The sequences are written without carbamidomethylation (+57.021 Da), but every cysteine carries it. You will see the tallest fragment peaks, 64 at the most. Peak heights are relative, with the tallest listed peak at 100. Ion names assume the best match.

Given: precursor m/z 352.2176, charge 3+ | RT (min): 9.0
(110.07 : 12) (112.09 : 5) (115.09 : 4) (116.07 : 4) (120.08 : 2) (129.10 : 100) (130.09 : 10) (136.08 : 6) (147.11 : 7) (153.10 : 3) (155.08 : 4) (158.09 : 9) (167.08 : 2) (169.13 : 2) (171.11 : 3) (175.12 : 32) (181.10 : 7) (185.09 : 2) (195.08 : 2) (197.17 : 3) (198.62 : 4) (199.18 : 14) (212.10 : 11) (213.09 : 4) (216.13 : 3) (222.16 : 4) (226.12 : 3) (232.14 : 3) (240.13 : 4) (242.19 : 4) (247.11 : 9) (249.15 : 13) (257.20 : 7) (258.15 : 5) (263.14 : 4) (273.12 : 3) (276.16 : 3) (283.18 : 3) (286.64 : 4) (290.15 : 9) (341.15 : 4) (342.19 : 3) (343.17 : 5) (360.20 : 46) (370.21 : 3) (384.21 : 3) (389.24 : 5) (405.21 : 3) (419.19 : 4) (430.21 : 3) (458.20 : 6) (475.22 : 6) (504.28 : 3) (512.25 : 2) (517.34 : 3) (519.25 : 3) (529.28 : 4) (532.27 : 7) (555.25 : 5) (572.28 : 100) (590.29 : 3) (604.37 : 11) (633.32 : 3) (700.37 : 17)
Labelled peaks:
175.12  y1 +R
232.14  y2 +G
360.20  y3 +Q
475.22  y4 +D
572.28  y5 +P
286.64  y5 2+
700.37  y6 +K
242.19  b4 2+
158.09  y1-NH3
342.19  y3-H2O
343.17  y3-NH3
458.20  y4-NH3
555.25  y5-NH3
169.13  b3-H2O 2+
199.18  a2
185.09  internal PD-CO
213.09  internal PD
257.20  internal KK
341.15  internal PDQ
112.09  immonium R-NH3
Sequence: LLKKPDQGR
How sure: 99%
PTMs: none
Formula: C46H83N15O13
Calculated mass: 1053.6295 Da
Precursor mass error: +1.4 ppm
Bond coverage: 6 of 8
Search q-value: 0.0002
Source protein: Vacuolar protein sorting-associated protein 35 (Vps35, Q9EQH3)
Protein positions: 660-668
Species: Mus musculus
Observed mass: 1053.631 Da

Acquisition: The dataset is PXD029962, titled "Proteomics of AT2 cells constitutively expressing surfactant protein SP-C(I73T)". Derived from Mus musculus. Sample details: strain: C57BL/6J; material: isolated lung alveolar type 2 cells; genotype: Sftpc I73T knock-in with Emc3 deletion in AT2 cells (I73T/CreERT;Emc3 flox/flox). The peptides come from proteins digested with trypsin. The fragmentation method was HCD, and the measurements were made on Q Exactive HF.